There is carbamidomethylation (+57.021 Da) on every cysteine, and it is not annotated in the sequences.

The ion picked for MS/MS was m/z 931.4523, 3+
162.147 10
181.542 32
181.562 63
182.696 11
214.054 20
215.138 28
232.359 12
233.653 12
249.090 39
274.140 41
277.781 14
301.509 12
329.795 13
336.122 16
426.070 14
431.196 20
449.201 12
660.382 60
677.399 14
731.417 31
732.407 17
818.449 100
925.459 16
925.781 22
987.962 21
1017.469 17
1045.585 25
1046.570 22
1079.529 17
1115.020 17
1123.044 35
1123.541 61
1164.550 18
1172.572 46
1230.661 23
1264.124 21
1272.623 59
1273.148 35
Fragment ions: 660.382 y5+, 731.417 y6+, 818.449 y7+, 1045.585 y9+, 1230.661 y11+, 1079.529 y19++, 1123.044 y20++, 1172.572 y21++, 1272.623 y23++, 249.090 b2+, 336.122 b3+, 449.201 b4+, 987.962 b18++, 1264.124 y23-NH3++, 431.196 b4-H2O+, 925.459 precursor-H2O+++, 925.781 precursor-NH3+++, 1123.541 y20++ M+1
Candidate sequences:
1. TM(+15.99)SIVSYNHLGNNDGQNLSAPLQFR (prob. 90%)
Chemical formula: C119H186N36O40S; Theoretical neutral mass: 2791.3348 Da; Cleavages seen: 10 of 24; Protein's organism: Mus musculus; Neutral mass: 2791.335 Da; Order taken from the database: T1-M2, Y7-D14, G15-Q16, N17-L18, P21-R25

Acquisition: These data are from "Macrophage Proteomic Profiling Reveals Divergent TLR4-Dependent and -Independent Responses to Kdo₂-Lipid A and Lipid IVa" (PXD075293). In terms of species, the sample is from Mus musculus. Sample details: strain: immortalized bone-marrow-derived macrophages (iBMDM); material: cells; genotype: AOAH knockout; treatment: Pam3CSK4 priming then transfected Kdo2-lipid A (double stimulation); time: 6 h priming then 24 h transfection. Digestion: trypsin. The mass spectrometer used was LTQ Orbitrap Elite, with HCD as the fragmentation method.